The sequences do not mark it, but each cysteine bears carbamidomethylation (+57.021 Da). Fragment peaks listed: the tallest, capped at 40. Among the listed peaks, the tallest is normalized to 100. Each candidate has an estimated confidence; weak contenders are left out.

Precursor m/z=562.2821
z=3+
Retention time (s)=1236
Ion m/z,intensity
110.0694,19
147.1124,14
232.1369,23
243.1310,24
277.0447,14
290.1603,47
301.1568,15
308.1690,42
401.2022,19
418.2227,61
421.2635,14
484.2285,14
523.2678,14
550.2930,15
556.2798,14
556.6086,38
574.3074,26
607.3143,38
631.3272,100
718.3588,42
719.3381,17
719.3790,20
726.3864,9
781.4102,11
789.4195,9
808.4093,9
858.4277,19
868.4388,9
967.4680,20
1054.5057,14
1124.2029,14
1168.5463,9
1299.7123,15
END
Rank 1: GIHLLDCGTSGGVWGR (90%)
Modified residues: only the fixed ones
Molecular formula: C72H113N23O22S
Monoisotopic mass: 1683.8151 Da
Mass error: +5.5 ppm
Bond coverage: 8 of 15
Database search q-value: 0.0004
Observed mass: 1683.824 Da
Matched peaks:
* 110.0694 = H immonium
* 232.1369 = y2
* 290.1603 = b3-H2O
* 308.1690 = b3
* 401.2022 = y8-H2O^2
* 418.2227 = y3
* 421.2635 = b4
* 484.2285 = b9^2
* 556.2798 = parent-H2O^3
* 556.6086 = parent-NH3^3
* 574.3074 = y5
* 631.3272 = y6
* 718.3588 = y7
* 858.4277 = y9-H2O
* 967.4680 = b9
* 1054.5057 = b10
* 1168.5463 = b12

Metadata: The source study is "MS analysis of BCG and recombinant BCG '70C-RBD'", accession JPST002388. The sample: organism: Mycobacterium bovis BCG; medium: Sauton medium; extract: SDS-PAGE gel band, in-gel trypsin digest. Digestion of the proteins employed trypsin. Data acquired on TripleTOF 5600.